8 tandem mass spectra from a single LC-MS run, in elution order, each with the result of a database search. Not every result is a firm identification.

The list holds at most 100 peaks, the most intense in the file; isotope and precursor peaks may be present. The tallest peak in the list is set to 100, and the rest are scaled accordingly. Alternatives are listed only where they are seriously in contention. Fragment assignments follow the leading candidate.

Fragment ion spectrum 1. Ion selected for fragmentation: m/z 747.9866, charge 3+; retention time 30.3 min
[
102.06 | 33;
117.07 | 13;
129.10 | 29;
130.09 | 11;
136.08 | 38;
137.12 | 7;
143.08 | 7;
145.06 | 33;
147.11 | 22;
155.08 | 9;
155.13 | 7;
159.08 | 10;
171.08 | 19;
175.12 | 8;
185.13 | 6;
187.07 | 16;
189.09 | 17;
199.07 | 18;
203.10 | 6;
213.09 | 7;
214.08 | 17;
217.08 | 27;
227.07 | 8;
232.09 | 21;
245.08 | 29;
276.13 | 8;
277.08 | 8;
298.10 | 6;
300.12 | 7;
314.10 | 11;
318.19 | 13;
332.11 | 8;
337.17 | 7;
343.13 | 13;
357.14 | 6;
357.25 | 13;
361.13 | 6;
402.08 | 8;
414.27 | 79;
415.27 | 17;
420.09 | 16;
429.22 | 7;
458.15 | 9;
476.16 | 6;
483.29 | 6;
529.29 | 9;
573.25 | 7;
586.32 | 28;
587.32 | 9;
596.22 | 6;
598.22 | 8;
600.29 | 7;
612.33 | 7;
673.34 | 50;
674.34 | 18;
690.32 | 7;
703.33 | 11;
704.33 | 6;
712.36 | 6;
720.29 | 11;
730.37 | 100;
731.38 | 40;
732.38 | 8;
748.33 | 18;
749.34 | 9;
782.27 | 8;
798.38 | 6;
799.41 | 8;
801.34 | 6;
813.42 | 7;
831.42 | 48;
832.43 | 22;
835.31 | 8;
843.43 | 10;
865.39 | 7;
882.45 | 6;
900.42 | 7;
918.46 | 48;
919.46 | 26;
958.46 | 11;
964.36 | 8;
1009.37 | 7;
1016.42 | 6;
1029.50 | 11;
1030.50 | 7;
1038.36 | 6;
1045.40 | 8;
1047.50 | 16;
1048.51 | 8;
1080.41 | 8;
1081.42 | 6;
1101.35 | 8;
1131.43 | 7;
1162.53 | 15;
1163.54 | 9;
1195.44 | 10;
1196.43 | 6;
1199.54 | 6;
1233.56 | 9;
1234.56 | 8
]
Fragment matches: y_8 (730.37), y_4 (414.27), y_7 (673.34), y_9 (831.42), y_10 (918.46), y_8 M+1 (731.38), b_2 (145.06), imm E (102.06), y_1-18 (129.10), int(ED) (245.08), y_6 (586.32), int(SE) (217.08), y_10 M+1 (919.46), y_1 (147.11), y_9 M+1 (832.43), b_3 (232.09), int(ST-18) (171.08), int(SE-18) (199.07), y_7 M+1 (674.34), b_3-18 (214.08), int(ST) (189.09), y_4 M+1 (415.27), int(AD) (187.07), y_11 (1047.50), y_12 (1162.53), a_2 (117.07), b_4-18 (343.13), y_3 (357.25), y_1-17 (130.09), y_11-18 (1029.50), int(SED-18) (314.10), b_11 (1195.44), int(TG) (159.08), y_13 (1233.56), y_12 M+1 (1163.54), int(GP) (155.08), y_6 M+1 (587.32), y_5 (529.29), b_5-18 (458.15), y_11 M+1 (1048.51), int(SED) (332.11), int(ED-18) (227.07), b_11^2 (598.22), int(EM(+15.99)) (277.08), y_8 M+2 (732.38), y_13 M+1 (1234.56), b_10 (1080.41), y_9-18 (813.42), y_11-18 M+1 (1030.50), y_12-17^2 (573.25), b_9 (1009.37), b_10-64 (1016.42), b_5 (476.16), y_8-18 (712.36), b_4 (361.13), b_10 M+1 (1081.42)
Best hit: SGSEDEM(+15.99)KEADESTGSGDGPIK [very high]
Monoisotopic mass: 2240.9227 Da | Mass error: +6.8 ppm | Order not fixed by the main ion series: S1-G2, E6-E9, P20-I21

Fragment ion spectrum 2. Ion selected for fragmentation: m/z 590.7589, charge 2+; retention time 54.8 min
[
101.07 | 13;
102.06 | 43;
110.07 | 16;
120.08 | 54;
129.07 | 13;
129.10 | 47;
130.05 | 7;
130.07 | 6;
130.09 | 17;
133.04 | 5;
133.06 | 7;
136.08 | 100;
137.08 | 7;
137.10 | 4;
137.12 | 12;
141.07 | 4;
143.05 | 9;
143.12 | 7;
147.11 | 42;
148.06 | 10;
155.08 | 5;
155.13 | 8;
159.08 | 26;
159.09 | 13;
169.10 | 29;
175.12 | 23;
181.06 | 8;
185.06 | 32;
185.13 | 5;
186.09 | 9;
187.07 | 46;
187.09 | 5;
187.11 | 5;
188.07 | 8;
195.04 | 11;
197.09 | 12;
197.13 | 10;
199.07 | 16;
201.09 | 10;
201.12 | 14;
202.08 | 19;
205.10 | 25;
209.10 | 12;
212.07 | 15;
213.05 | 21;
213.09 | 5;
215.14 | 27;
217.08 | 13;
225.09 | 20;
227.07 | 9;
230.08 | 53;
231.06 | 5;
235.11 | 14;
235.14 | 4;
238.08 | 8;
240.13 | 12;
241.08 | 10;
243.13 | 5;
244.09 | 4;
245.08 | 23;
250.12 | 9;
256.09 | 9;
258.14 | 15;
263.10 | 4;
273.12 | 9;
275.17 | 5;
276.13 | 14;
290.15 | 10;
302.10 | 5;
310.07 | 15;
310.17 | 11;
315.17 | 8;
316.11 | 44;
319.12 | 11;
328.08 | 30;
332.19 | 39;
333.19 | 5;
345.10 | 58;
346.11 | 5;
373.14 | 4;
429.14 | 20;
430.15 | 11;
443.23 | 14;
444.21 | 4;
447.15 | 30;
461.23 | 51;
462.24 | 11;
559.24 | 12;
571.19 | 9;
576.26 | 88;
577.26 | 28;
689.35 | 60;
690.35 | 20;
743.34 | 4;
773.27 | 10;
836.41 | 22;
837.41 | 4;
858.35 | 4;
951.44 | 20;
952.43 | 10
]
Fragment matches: y_5 (576.26), y_6 (689.35), b_3 (345.10), imm F (120.08), b_2 (230.08), y_4 (461.23), y_1-18 (129.10), imm E (102.06), y_1 (147.11), y_3 (332.19), b_3-17 (328.08), y_5 M+1 (577.26), y_7 (836.41), b_2-17 (213.05), y_6 M+1 (690.35), y_8 (951.44), a_2 (202.08), y_1-17 (130.09), b_2-18 (212.07), y_2-17 (258.14), y_4-18 (443.23), imm Q (101.07), y_5-17 (559.24), y_4 M+1 (462.24), y_3-17 (315.17), y_3 M+1 (333.19), b_3 M+1 (346.11), y_2 (275.17), int(N(+0.98)EG) (302.10), y_4-17 (444.21)
Best hit: DNDFLN(+0.98)EGQK [moderate]; else DNDFIN(+0.98)EGQK [very low]
Leucine and isoleucine cannot be told apart here.

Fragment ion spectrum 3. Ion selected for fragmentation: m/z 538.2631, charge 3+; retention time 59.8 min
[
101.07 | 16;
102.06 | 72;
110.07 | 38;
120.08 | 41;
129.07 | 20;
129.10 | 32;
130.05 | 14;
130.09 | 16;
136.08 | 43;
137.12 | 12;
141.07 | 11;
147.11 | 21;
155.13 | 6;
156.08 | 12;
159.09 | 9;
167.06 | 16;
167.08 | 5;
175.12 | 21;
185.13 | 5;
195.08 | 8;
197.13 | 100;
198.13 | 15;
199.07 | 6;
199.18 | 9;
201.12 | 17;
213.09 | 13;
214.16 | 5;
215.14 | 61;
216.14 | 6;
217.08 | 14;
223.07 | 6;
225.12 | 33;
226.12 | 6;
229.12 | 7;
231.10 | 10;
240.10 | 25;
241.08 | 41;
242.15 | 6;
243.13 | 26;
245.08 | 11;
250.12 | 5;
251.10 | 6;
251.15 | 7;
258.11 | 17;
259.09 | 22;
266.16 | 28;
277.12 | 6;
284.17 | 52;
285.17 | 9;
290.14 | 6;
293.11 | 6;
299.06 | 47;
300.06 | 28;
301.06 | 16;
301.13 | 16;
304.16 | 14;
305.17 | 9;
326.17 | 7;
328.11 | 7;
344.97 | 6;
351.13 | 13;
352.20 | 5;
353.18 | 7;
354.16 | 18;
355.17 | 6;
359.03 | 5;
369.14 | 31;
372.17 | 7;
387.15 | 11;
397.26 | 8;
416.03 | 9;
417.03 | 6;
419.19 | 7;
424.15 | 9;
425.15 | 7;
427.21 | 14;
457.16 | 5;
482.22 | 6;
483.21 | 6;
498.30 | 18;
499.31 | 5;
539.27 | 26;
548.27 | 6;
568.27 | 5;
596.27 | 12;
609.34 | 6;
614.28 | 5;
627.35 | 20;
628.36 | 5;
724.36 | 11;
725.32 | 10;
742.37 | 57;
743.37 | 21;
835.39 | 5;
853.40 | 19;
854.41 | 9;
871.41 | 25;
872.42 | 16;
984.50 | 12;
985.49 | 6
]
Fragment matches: a_1 (102.06), a_2 (215.14), b_6 (742.37), y_2 (284.17), imm H (110.07), b_2-18 (225.12), y_1-18 (129.10), int(EEQ-18) (369.14), y_2-18 (266.16), b_2 (243.13), b_7 (871.41), b_6 M+1 (743.37), y_1 (147.11), y_5 (627.35), b_7-18 (853.40), y_4 (498.30), b_3-18 (354.16), imm Q (101.07), y_1-17 (130.09), b_7 M+1 (872.42), y_7-18^2 (427.21), y_8 (984.50), int(EEQ) (387.15), b_6-18 (724.36), b_12-17^2 (725.32), y_5-18^2 (305.17), y_2 M+1 (285.17), b_7-18 M+1 (854.41), y_3 (397.26), b_3 (372.17), a_2 M+1 (216.14), b_4-18 (483.21), y_5-18 (609.34), y_9-17^2 (548.27), b_3-18 M+1 (355.17), b_2-18 M+1 (226.12), y_4 M+1 (499.31), int(TLH) (352.20)
Best hit: ELEEQLEN(+0.98)ETLHK [very high]
Monoisotopic mass: 1611.7628 Da | Mass error: +2.9 ppm | Order not fixed by the main ion series: E1-L2, E4-Q5

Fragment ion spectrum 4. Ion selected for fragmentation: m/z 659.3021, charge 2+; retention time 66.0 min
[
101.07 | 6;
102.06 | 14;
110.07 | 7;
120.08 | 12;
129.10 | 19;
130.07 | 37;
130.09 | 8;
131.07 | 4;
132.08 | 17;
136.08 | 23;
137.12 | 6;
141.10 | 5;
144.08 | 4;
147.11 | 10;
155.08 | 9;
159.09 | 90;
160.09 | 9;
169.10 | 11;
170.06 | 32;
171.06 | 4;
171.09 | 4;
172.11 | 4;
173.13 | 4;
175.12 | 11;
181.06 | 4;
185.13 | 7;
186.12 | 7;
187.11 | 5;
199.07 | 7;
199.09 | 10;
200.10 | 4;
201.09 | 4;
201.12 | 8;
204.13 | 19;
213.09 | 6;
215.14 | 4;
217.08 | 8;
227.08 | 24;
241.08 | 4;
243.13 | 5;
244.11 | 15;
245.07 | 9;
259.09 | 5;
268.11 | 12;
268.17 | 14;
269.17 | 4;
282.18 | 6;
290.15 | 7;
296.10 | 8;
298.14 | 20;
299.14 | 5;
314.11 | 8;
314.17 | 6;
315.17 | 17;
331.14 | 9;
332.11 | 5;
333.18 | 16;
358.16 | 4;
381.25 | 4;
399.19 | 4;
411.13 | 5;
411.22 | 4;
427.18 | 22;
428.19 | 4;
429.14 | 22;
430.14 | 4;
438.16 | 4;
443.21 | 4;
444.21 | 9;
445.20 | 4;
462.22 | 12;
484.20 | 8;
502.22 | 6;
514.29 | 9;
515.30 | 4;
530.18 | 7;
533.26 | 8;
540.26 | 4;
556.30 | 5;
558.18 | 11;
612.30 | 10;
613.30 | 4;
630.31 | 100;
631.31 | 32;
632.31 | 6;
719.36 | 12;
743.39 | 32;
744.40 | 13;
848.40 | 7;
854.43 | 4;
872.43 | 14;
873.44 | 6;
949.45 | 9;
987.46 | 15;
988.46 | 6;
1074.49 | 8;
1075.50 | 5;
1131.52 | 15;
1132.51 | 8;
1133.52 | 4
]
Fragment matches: y_6 (630.31), imm W (159.09), y_7 (743.39), y_6 M+1 (631.31), b_4-17 (429.14), int(PAEE) (427.18), int(PAE) (298.14), y_2 (204.13), y_1-18 (129.10), y_3-18 (315.17), y_3 (333.18), b_2 (244.11), y_11 (1131.52), y_9 (987.46), y_8 (872.43), imm E (102.06), y_7 M+1 (744.40), y_4 (462.22), int(PA) (169.10), b_5-17 (558.18), y_6-18 (612.30), y_1 (147.11), b_3 (331.14), int(N(+0.98)E) (245.07), y_4-18 (444.21), imm W M+1 (160.09), y_10 (1074.49), int(N(+0.98)E-28) (217.08), y_5 (533.26), y_1-17 (130.09), y_11 M+1 (1132.51), int(PAEEG) (484.20), y_2-18 (186.12), y_9 M+1 (988.46), int(LPA) (282.18), y_8 M+1 (873.44), y_6 M+2 (632.31), int(SN(+0.98)E) (332.11), y_10 M+1 (1075.50), int(EL) (243.13), y_2-17 (187.11), int(EE) (259.09), int(PA-28) (141.10), y_8-18 (854.43), y_6-18 M+1 (613.30), int(N(+0.98)EL) (358.16), int(EL-28) (215.14), y_11 M+2 (1133.52), b_4-17 M+1 (430.14), int(ELPA) (411.22), int(EE-18) (241.08), int(PAEE) M+1 (428.19), int(AE) (201.09)
Best hit: WGSN(+0.98)ELPAEEGK [very high]
Monoisotopic mass: 1316.5885 Da | Mass error: +0.9 ppm | Order not fixed by the main ion series: none

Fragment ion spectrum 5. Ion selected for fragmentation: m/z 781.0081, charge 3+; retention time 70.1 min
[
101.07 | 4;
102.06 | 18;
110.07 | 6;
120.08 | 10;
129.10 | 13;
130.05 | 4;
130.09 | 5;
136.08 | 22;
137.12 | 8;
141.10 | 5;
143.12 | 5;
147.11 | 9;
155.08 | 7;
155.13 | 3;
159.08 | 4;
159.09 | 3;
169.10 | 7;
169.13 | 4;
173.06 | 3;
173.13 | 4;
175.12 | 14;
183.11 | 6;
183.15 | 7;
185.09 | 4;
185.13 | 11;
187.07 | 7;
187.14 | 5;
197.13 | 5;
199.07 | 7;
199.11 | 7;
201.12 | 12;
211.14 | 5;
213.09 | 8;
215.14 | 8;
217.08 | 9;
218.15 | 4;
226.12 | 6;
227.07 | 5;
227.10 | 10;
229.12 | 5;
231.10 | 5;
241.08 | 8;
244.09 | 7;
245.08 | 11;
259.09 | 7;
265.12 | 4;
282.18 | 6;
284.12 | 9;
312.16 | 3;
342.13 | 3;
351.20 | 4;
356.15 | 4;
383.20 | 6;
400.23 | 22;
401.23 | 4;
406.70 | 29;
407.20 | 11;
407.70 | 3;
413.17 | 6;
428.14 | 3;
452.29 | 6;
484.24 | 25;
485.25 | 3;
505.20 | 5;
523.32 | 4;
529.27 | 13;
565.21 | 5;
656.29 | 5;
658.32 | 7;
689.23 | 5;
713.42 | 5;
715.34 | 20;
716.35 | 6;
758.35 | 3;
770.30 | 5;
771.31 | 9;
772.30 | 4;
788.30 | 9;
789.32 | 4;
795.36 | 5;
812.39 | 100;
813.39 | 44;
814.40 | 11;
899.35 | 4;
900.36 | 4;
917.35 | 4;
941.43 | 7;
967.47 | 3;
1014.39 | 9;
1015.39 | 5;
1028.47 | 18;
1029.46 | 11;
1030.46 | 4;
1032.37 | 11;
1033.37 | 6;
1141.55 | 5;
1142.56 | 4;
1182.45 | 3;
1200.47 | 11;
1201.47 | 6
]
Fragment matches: y_7 (812.39), y_7 M+1 (813.39), y_7^2 (406.70), y_3 (400.23), y_6 (715.34), y_9 (1028.47), imm E (102.06), y_1 (175.12), y_4 (529.27), int(LS) (201.12), y_9 M+1 (1029.46), y_7^2 M+1 (407.20), b_10 (1032.37), int(ED) (245.08), int(AL) (185.13), y_7 M+2 (814.40), b_12 (1200.47), int(EP) (227.10), b_8 (788.30), int(SE) (217.08), int(DPA) (284.12), int(DP) (213.09), int(EE-18) (241.08), int(GE) (187.07), int(PG) (155.08), int(EE) (259.09), y_8 (941.43), int(PA) (169.10), int(SE-18) (199.07), int(EP-28) (199.11), int(DQ) (244.09), y_5 (658.32), int(EDPA) (413.17), int(PAL) (282.18), b_12 M+1 (1201.47), y_3-17 (383.20), int(LS-18) (183.11), int(PQ) (226.12), b_10 M+1 (1033.37), y_7-17 (795.36), y_10 (1141.55), b_8-18 (770.30), int(VE) (229.12), int(EE-28) (231.10), int(ED-18) (227.07), int(PA-28) (141.10), int(LS-28) (173.13), b_9 (917.35), y_3 M+1 (401.23), int(DP-28) (185.09), imm Q (101.07), int(EEP) (356.15), y_10 M+1 (1142.56), y_9 M+2 (1030.46), int(GE-28) (159.08), int(EDP) (342.13), b_5-18 (428.14), b_12-18 (1182.45), b_2 (173.06), y_7^2 M+2 (407.70)
Best hit: DGGSEDQVEDPALSEPGEEPQR [very high]
Monoisotopic mass: 2339.9990 Da | Mass error: +1.5 ppm | Order not fixed by the main ion series: D1-G2, G3-V8, P11-A12, P20-Q21

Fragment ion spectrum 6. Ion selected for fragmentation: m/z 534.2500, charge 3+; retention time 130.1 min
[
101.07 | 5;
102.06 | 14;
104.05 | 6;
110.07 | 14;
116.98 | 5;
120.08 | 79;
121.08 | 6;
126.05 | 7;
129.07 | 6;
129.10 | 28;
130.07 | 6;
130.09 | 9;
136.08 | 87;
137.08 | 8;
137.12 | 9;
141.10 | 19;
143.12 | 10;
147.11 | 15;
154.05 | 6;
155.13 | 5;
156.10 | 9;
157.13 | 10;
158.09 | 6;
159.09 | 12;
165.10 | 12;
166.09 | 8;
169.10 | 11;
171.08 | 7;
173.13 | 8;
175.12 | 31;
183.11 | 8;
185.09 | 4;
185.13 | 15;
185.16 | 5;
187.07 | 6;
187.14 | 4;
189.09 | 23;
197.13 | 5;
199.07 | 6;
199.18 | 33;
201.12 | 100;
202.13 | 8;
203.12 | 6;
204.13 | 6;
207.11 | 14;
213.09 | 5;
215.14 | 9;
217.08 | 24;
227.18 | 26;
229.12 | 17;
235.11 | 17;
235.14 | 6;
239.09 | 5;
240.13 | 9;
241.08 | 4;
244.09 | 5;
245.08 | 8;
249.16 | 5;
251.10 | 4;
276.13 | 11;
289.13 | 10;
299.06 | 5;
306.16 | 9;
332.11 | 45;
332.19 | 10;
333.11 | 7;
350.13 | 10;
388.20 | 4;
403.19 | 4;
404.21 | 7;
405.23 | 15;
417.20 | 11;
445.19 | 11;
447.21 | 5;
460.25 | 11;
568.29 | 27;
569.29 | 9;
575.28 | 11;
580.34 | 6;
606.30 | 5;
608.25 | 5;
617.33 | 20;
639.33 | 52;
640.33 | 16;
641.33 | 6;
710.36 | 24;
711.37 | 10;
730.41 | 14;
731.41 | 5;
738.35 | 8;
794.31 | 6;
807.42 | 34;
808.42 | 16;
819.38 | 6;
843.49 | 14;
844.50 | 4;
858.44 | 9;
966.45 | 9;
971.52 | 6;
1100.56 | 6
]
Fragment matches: imm Y (136.08), y_5 (639.33), b_3 (332.11), y_7 (807.42), y_1 (175.12), y_4 (568.29), y_6 (710.36), b_2 (217.08), a_2 (189.09), y_7 M+1 (808.42), y_5 M+1 (640.33), y_3 (405.23), imm E (102.06), y_4-17^2 (276.13), b_4 (445.19), a_4 (417.20), y_2-17 (289.13), int(YAD) (350.13), y_6 M+1 (711.37), y_4 M+1 (569.29), int(PAA) (240.13), y_2 (306.16), imm Y M+1 (137.08), b_3 M+1 (333.11), y_7^2 (404.21), imm M (104.05), b_7 (794.31), y_3^2 (203.12), y_5 M+2 (641.33), y_1-17 (158.09), b_2-18 (199.07), b_5 (608.25), y_3-17 (388.20)
Best hit: SEDIYADPAAYVMR [very high]
Monoisotopic mass: 1599.7239 Da | Mass error: +2.7 ppm | Order not fixed by the main ion series: S1-E2, A6-D7

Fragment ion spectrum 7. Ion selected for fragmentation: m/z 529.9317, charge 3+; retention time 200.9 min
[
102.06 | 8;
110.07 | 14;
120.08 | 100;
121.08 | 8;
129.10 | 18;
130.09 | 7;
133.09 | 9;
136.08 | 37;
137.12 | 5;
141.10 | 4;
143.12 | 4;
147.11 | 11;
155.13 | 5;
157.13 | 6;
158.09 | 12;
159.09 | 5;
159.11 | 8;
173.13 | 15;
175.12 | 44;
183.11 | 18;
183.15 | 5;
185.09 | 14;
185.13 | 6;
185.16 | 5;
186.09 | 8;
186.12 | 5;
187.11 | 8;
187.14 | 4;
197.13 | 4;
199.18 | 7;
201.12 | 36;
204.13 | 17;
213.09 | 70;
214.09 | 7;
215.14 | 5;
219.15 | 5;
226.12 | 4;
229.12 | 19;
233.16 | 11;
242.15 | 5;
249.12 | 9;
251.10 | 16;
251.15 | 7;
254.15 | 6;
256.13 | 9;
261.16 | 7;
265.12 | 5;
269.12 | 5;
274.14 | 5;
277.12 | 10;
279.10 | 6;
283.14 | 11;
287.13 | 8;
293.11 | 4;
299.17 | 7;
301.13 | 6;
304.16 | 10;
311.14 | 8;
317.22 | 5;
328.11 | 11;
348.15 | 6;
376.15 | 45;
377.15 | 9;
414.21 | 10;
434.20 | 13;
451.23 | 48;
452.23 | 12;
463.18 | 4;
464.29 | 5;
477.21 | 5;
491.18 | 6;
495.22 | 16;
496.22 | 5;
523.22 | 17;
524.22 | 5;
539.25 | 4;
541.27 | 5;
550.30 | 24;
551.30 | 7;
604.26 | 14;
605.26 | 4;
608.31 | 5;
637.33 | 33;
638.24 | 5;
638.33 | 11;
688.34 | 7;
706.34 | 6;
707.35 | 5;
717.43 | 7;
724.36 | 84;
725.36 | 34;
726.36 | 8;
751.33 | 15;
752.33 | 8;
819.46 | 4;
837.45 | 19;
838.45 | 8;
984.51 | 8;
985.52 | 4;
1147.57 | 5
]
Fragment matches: imm F (120.08), y_6 (724.36), int(DP) (213.09), y_3 (451.23), int(PDY) (376.15), y_1 (175.12), imm Y (136.08), a_2 (201.12), y_6 M+1 (725.36), y_5 (637.33), y_4 (550.30), b_2 (229.12), y_7 (837.45), int(PDYF) (523.22), int(DY-28) (251.10), b_6 (751.33), int(DP-28) (185.09), b_5 (604.26), y_3-17 (434.20), y_3 M+1 (452.23), y_1-17 (158.09), int(DPD) (328.11), int(FI-28) (233.16), y_5 M+1 (638.33), int(YF-28) (283.14), y_2 (304.16), int(FE) (277.12), int(SSV-18) (256.13), int(FE-28) (249.12), int(PDY) M+1 (377.15), int(SV-28) (159.11), int(SV) (187.11), int(YF) (311.14), y_2-17 (287.13), y_8 (984.51), imm F M+1 (121.08), y_6 M+2 (726.36), y_7 M+1 (838.45), imm E (102.06), b_6 M+1 (752.33), int(FI) (261.16), y_4 M+1 (551.30), int(DP) M+1 (214.09), int(DPDY) (491.18), y_6-18 (706.34), int(DY) (279.10), int(PDYF) M+1 (524.22), int(SSV) (274.14), y_9 (1147.57), y_6-18 M+1 (707.35), y_3^2 (226.12), y_8 M+1 (985.52), int(DYFI) (539.25), b_5 M+1 (605.26)
Best hit: LDPDYFISSVFER [very high]
Monoisotopic mass: 1586.7617 Da | Mass error: +7.3 ppm | Order not fixed by the main ion series: L1-D2, P3-D4

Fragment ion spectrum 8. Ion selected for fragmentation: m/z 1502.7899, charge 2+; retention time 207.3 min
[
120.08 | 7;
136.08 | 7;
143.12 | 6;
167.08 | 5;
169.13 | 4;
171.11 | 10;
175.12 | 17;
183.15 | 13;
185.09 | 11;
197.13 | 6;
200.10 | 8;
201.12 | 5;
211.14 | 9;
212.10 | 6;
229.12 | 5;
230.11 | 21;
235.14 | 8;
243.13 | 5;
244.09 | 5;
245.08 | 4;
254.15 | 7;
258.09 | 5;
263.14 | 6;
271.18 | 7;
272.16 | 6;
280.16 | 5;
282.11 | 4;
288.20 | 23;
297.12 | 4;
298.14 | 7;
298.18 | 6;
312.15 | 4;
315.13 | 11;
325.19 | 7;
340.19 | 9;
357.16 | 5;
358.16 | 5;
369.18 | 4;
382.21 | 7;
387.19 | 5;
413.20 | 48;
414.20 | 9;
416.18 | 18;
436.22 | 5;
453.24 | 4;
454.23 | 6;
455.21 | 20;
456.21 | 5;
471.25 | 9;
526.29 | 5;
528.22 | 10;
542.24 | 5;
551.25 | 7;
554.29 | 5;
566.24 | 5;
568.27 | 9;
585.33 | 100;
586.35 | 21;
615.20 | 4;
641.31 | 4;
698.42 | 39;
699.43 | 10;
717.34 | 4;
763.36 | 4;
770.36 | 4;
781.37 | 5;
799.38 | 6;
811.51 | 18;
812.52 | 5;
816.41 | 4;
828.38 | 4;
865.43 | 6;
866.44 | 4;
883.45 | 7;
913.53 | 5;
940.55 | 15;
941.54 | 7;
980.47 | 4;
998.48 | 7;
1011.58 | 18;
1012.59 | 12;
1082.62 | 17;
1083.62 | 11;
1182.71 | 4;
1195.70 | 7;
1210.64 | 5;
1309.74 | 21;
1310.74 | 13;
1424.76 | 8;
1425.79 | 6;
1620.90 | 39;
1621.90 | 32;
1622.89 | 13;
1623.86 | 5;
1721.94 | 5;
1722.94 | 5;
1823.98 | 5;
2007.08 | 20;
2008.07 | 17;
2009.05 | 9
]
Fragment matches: y_5 (585.33), int(DPSL) (413.20), y_6 (698.42), y_15 (1620.90), y_15 M+1 (1621.90), y_2 (288.20), y_12 (1309.74), int(TQ) (230.11), y_19 (2007.08), y_9 (1011.58), int(TQAD) (416.18), y_7 (811.51), y_10 (1082.62), y_1 (175.12), y_8 (940.55), y_15 M+2 (1622.89), y_12 M+1 (1310.74), int(LP-28) (183.15), y_9 M+1 (1012.59), y_10 M+1 (1083.62), int(QAD) (315.13), int(PS) (185.09), b_2 (171.11), y_6 M+1 (699.43), int(LP) (211.14), b_6-18 (568.27), b_5 (471.25), int(DPSL) M+1 (414.20), y_13 (1424.76), int(QA) (200.10), b_10 (998.48), b_9 (883.45), y_2-17 (271.18), int(PAE) (298.14), y_11 (1195.70), b_4-18 (382.21), b_3-18 (254.15), y_8 M+1 (941.54), int(TQ-18) (212.10), b_3 (272.16), b_9-18 (865.43), b_5-17 (454.23), int(PV) (197.13), int(PSL) (298.18), a_2 (143.12), y_7 M+1 (812.52), int(LD) (229.12), int(EI) (243.13), y_16 (1721.94), y_16 M+1 (1722.94), int(SL) (201.12), int(PS-18) (167.08), int(PTST) (387.19), int(PSL-18) (280.16), int(PVD) (312.15), b_5-18 (453.24), b_9-18 M+1 (866.44), b_10-18 (980.47), b_8 (770.36), int(PV-28) (169.13)
Best hit: GLTQADPSLDPTSTPVDNLAAEILPAELR [very high]
Monoisotopic mass: 3003.5401 Da | Mass error: +8.4 ppm | Order not fixed by the main ion series: G1-L2, Q4-A5, D6-S8, P11-S13, P15-V16, P25-E27

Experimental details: Sample: Homo sapiens. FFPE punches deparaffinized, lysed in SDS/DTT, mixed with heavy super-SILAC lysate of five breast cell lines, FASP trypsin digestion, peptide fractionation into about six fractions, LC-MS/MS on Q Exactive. Recorded for this sample: material: breast tumour tissue (FFPE) spiked with super-SILAC mix. Protein cleavage by trypsin. Fragmentation used: HCD.